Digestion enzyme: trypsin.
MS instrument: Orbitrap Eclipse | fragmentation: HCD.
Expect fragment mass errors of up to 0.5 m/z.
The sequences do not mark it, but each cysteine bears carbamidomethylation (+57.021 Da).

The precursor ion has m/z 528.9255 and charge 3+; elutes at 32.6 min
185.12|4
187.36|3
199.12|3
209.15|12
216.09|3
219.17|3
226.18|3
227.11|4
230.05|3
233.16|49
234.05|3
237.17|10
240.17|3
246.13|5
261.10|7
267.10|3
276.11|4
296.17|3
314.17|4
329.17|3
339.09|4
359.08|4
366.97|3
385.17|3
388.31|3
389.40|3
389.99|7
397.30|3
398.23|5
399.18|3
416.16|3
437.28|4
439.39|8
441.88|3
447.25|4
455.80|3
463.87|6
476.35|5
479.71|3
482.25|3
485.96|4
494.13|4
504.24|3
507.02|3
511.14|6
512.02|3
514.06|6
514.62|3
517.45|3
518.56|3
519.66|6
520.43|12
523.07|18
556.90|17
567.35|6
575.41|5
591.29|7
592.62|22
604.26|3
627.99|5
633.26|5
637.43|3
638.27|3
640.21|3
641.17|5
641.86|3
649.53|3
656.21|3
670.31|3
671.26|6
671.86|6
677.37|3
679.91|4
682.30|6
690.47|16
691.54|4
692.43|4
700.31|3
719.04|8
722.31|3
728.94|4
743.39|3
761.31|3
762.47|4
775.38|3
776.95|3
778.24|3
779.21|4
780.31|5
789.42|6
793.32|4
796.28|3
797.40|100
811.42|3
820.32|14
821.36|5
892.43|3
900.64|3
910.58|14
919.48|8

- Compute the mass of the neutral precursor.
  The calculation (m/z − 1.00728) × 3 returns 1583.755 Da.

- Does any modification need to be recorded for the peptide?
  No, there is none to report.

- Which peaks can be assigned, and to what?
  592.62,y11++
523.07,prec-H2O+++
556.90,y10++
690.47,y6
237.17,b5++
439.39,b9-H2O++
591.29,y5
789.42,y7
476.35,y4
276.11,y2
691.54,y6 isotope
796.28,b8

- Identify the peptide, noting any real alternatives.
  QDSAAGEHVVDLSTR
Chance of being right: 99%
Not ruled out: none found

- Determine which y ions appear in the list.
  y2, y4, y5, y6, y7, y10 and y11.

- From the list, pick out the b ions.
  b5 and b8.